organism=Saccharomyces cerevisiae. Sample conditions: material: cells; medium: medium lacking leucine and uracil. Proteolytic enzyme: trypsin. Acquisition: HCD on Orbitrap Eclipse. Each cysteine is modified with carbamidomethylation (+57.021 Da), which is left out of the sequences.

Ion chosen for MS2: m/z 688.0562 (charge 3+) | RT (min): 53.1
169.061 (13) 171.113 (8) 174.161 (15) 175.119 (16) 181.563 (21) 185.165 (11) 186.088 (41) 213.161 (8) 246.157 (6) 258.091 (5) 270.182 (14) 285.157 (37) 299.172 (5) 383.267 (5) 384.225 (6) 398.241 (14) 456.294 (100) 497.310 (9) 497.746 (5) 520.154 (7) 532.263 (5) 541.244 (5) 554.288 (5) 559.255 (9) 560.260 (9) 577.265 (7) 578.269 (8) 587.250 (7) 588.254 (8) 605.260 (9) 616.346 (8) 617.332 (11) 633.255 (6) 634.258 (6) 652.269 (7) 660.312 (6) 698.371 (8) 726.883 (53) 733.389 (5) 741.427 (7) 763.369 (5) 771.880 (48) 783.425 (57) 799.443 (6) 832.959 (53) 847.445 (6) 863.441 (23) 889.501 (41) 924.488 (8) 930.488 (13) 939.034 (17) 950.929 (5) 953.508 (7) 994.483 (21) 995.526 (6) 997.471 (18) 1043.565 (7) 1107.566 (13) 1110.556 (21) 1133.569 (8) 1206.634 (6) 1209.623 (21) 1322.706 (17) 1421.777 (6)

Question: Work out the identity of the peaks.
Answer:
175.12 → y1
456.29 → y4
741.43 → y7
953.51 → y9
698.37 → y13^2
726.88 → y14^2
783.43 → y15^2
832.96 → y16^2
889.50 → y17^2
939.03 → y18^2
186.09 → b2
285.16 → b3
398.24 → b4
497.31 → b5
1206.63 → y11-NH3
169.06 → b2-NH3
171.11 → internal IG
185.17 → internal VI-CO
213.16 → internal VI
270.18 → internal VIG
383.27 → internal IVIG

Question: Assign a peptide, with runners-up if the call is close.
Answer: GQVIVIGATNRPDAVDPALR, probability 99%

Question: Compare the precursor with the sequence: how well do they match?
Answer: Calculated m/z 688.0516 implies an error of +6.6 ppm.

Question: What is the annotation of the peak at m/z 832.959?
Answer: The peak at m/z 832.959 is assigned to y16^2, which represents the last 16 residues (VIGATNRPDAVDPALR), charge 2+.

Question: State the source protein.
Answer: ATPase histone chaperone YTA7 (YTA7, P40340), residues 553 to 572.

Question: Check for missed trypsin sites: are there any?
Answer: No missed cleavages.